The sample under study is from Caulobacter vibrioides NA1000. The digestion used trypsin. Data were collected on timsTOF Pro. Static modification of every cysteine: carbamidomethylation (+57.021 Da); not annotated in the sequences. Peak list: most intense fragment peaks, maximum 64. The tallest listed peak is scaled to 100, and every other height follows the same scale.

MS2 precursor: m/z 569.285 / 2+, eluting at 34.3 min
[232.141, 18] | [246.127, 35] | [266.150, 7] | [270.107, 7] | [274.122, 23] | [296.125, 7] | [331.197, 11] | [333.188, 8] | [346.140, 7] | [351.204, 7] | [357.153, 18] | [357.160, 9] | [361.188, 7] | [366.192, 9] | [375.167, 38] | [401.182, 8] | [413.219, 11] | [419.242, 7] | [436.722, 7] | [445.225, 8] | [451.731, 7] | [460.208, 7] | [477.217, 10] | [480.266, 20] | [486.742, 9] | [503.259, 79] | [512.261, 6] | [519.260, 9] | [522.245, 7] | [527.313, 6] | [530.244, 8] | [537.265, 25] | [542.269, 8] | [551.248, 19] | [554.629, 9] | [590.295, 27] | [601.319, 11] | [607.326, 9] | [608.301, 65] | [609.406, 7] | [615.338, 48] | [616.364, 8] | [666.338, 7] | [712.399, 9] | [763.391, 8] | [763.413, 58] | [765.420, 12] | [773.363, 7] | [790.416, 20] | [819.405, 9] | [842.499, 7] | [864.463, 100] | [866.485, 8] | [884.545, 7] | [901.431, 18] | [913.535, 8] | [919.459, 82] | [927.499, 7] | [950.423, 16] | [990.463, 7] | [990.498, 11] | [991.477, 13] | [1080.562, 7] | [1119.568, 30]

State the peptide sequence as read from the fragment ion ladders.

The precursor's neutral mass is 1136.555 Da, given m/z 569.285 and charge 2+.

y-ion series, C-terminus onward, starting at 19.018 (water plus a proton):
y2 232.141: +213.123 = a mass that would fit G + R, or N + V
y3 361.188: +129.047 = E
y5 503.259: +142.071 = a mass that would fit A + A
y7 763.413: +260.154 = a mass that would fit F + L/I
y8 864.463: +101.050 = T
How far from the last y ion to MH+? 273.10 = a mass that would fit C(+57.02) + L/I, or S + W

For the b series, read from the N-terminus and start from a proton (1.007):
b2 274.122: +273.115 = a mass that would fit C(+57.02) + L/I, or S + W
b3 375.167: +101.045 = T
b4 522.245: +147.078 = F

From b 522.245, y 503.259 and the neutral mass: 113.07 = L/I

Partial sequence: (273.115 Da)TFL(142.071 Da)E(213.123 Da). Any L could be I.

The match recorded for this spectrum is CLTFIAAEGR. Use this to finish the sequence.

C[+57.0215]L weighs 273.115, for the gap of 273.115.
AA weighs 142.074, for the gap of 142.071.
GR weighs 213.123, for the gap of 213.123.
Calculated mass 1136.565 Da; observed 1136.555 Da.

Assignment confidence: good
Identified fragments: 864.46: y8 | 503.26: y5 | 763.41: y7 | 375.17: b3 | 246.13: a2 | 274.12: b2 | 480.27: y9-H2O++ | 232.14: y2 | 357.16: b3-H2O | 522.25: b4 | 361.19: y3